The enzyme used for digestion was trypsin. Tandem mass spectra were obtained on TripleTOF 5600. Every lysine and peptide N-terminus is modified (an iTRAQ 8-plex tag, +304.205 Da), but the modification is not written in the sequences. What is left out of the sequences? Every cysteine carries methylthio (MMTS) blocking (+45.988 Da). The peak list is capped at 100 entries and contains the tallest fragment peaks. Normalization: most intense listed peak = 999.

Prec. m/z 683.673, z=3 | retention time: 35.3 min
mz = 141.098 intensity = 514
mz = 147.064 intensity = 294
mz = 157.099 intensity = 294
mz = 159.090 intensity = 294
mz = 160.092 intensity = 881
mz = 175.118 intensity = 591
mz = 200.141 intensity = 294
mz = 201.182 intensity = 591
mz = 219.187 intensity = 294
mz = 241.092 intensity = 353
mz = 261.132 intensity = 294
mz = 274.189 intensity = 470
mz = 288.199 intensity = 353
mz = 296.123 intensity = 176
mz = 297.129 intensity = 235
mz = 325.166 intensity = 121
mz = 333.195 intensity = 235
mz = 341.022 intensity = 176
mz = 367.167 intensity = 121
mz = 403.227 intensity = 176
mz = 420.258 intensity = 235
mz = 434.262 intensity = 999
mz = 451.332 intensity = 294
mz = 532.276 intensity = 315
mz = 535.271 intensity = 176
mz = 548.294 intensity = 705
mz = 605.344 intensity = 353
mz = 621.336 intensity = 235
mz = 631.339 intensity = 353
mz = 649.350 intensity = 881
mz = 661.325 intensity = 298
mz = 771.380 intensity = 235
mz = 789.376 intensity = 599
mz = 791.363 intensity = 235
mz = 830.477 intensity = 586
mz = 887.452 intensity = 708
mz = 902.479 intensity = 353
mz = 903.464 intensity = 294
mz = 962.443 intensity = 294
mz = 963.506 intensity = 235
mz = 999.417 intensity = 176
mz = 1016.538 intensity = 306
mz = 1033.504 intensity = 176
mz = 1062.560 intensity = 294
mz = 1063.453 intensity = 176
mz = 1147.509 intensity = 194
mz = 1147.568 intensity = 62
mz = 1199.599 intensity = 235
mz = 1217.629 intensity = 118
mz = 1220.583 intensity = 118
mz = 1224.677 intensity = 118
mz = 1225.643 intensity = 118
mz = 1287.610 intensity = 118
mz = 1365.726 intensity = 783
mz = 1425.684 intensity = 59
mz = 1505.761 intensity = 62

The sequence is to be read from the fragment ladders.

Precursor at m/z 683.673 and 3+, hence neutral mass 2047.997 Da.

With water plus a proton (19.018) as the starting point, the y ladder from the C-terminus reads:
y1 175.118: +156.100 = R
y2 274.189: +99.071 = V
y3 403.227: +129.038 = E
y4 532.276: +129.049 = E
y5 661.325: +129.049 = E
y6 789.376: +128.051 = Q
y7 902.479: +113.103 = L/I
MH+ exceeds the last y ion by 1146.53, corresponding to a gap that this step does not resolve

b-ion ladder, read starting at the N-terminus, from a single proton (1.007):
b1 434.262: +433.255 = E with the terminal +304.21
b2 548.294: +114.032 = N
b3 649.350: +101.056 = T
b? 1033.504: +384.154 = a gap that this step does not resolve

Across the two ladders, b 1033.504 to the complement of y 902.479: 114.03 = N

What the steps support is ENT[gap 384.154]NLQEEEVR; they leave the rest open. Mass does not tell L from I, so L stands for either.

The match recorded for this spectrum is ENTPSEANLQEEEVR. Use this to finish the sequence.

384.154 = PSEA (calculated 384.164)
The whole peptide comes to 2047.996 Da, against 2047.997 measured.

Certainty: 0.99
What each peak is:
ion	m/z
y1	175.118
y2	274.189
y3	403.227
b1	434.262
y4	532.276
y9-H2O 2+	535.271
b2	548.294
b3-H2O	631.339
b3	649.350
y5	661.325
y6-H2O	771.380
y6	789.376
y7	902.479
b7	1033.504
b8	1147.568